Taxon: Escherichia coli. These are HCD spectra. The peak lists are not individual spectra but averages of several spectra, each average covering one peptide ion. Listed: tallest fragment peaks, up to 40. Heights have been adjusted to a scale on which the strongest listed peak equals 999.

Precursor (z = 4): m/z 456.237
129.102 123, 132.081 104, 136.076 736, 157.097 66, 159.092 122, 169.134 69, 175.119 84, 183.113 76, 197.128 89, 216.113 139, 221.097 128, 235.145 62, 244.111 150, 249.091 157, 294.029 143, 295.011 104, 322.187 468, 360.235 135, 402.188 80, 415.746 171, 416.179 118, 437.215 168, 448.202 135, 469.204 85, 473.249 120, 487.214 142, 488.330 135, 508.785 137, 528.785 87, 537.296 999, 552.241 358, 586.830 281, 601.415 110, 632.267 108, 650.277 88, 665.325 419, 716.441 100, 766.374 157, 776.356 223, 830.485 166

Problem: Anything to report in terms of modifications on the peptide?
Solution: Nope.

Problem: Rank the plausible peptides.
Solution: ATQDAYVGWNDIKGRK
Probability: 0.99

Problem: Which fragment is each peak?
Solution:
537.296: y(9)²⁺
136.076: Y immonium
586.830: y(10)²⁺
415.746: y(7)²⁺
830.485: y(7)
244.111: internal-GW
487.214: b(5)
216.113: internal-GW-CO
508.785: y(8)²⁺
360.235: y(3)
488.330: y(4)
129.102: y(1)-H2O
159.092: W immonium
416.179: b(4)
601.415: y(5)
632.267: b(6)-H2O
716.441: y(6)
650.277: b(6)
528.785: y(9)-NH3²⁺
469.204: b(5)-H2O
157.097: internal-VG

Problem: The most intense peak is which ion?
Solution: The peak at m/z 537.296 belongs to y(9)²⁺, i.e. the last 9 residues (GWNDIKGRK), charge 2+.

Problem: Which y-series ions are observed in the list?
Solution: y3, y4, y5, y6, y7, y8, y9 and y10.

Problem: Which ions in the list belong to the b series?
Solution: b4, b5 and b6.